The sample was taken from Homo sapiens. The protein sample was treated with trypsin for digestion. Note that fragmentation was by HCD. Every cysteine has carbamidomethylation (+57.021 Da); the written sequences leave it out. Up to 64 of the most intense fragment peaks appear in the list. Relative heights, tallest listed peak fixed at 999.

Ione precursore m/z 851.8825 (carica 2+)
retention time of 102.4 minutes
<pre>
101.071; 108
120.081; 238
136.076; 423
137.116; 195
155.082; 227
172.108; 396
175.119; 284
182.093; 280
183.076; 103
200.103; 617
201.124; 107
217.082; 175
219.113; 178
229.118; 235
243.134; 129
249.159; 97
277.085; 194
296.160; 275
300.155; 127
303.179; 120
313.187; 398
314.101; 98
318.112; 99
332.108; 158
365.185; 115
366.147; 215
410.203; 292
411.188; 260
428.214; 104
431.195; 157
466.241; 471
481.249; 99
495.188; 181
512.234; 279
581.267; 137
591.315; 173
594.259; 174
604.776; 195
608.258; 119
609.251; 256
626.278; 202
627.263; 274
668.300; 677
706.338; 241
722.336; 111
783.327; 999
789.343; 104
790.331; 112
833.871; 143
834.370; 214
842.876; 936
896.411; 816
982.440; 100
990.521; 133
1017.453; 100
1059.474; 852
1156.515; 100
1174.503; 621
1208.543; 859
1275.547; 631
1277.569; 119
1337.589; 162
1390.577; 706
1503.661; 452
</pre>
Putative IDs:
  QALN(deam)TDYLDSDYQR	very high
Modifications: deamidation on N4
Molecular formula: C72H107N19O29
Monoisotopic mass: 1701.7482 Da
Error: +1.3 ppm
Cleavages seen: 12 of 13
Taxon: Homo sapiens
Measured neutral mass: 1701.750 Da
Peak labels: y6 783.327, prec-H2O++ 842.876, y8 1059.474, y7 896.411, y11 1390.577, y5 668.300, y10 1275.547, y9 1174.503, b2 200.103, y3 466.241, y12 1503.661, immonium Y 136.076, b3 313.187, a2 172.108, b4-H2O 410.203, y1 175.119, b2-H2O 182.093, b5-NH3 512.234, b3-NH3 296.160, b6-NH3 627.263, b4-NH3 411.188, internal-LN(deam) 229.118, b6-H2O 626.278, internal-N(deam)T 217.082, internal-N(deam)TD 332.108, y4 581.267, internal-ALN(deam) 300.155, y2 303.179, b7-NH3 790.331, a1 101.071, internal-LN(deam)-CO 201.124, b7-H2O 789.343, b4 428.214, b2-NH3 183.076, b9-H2O 1017.453, internal-N(deam)TD-H2O 314.101